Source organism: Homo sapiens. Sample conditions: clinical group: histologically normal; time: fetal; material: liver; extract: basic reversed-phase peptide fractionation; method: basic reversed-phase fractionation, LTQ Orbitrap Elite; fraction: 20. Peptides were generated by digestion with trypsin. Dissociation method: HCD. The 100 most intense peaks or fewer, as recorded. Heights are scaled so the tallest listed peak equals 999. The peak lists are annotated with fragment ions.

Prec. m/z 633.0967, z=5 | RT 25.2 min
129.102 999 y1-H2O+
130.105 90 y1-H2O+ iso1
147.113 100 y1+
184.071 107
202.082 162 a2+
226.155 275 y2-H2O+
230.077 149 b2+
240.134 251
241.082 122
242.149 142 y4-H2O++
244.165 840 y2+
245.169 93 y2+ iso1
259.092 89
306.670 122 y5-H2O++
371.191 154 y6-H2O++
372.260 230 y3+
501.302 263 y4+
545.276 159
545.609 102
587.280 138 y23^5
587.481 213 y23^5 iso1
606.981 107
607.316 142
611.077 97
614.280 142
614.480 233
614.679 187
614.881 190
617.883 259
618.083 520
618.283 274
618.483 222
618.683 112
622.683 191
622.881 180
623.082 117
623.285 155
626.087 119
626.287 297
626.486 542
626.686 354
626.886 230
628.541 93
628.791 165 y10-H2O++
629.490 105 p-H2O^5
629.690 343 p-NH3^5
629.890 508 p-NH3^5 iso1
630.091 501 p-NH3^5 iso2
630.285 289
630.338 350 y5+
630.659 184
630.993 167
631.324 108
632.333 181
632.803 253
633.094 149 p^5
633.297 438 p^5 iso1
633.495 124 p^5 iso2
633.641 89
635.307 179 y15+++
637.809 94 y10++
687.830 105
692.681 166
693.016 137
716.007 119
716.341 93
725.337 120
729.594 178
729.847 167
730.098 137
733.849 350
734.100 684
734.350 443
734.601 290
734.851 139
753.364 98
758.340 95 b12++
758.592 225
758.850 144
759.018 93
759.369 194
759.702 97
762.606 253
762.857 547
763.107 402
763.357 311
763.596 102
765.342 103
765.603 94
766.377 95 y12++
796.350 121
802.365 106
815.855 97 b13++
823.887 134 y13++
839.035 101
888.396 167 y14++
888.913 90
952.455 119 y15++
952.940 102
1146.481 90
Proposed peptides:
1. NDWRDAEENKKEDKEKEEEEEEKPK: 99%
Mods: none
Chemical formula: C131H205N37O54
Theoretical neutral mass: 3160.4433 Da
Matched intensity: 37%
Backbone bonds with an ion: 11 of 24
Taxon: Homo sapiens
Precursor neutral mass: 3160.447 Da